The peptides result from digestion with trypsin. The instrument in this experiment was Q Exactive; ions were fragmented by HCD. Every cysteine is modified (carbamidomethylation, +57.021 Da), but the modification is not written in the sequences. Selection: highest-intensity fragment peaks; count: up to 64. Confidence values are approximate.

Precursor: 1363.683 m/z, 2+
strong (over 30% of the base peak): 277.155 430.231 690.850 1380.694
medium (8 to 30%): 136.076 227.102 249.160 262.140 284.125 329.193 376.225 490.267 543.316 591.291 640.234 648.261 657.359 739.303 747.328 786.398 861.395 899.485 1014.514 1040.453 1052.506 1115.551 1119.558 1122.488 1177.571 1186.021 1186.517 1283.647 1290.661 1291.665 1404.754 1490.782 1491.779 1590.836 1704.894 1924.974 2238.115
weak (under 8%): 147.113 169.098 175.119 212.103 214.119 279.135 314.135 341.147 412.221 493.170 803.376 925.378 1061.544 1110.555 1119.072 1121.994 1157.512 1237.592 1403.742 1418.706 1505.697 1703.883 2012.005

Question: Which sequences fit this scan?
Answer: YLVNPESGYNVSLLYDLENLPADK [firm, 99%]

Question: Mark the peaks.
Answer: 136.076 is imm Y | 147.113 is y1 | 169.098 is internal-PA | 212.103 is internal-NP | 214.119 is internal-VN | 227.102 is internal-PE | 249.160 is a2 | 262.140 is y2 | 277.155 is b2 | 284.125 is internal-PAD | 314.135 is internal-PES | 341.147 is internal-NPE | 376.225 is b3 | 412.221 is y4-H2O | 430.231 is y4 | 490.267 is b4 | 543.316 is y5 | 648.261 is internal-PESGYN | 657.359 is y6 | 786.398 is y7 | 899.485 is y8 | 1014.514 is y9 | 1177.571 is y10 | 1290.661 is y11 | 1291.665 is y11 M+1 | 1403.742 is y12 | 1404.754 is y12 M+1 | 1418.706 is b13-H2O | 1490.782 is y13 | 1491.779 is y13 M+1 | 1703.883 is y15 | 1704.894 is y15 M+1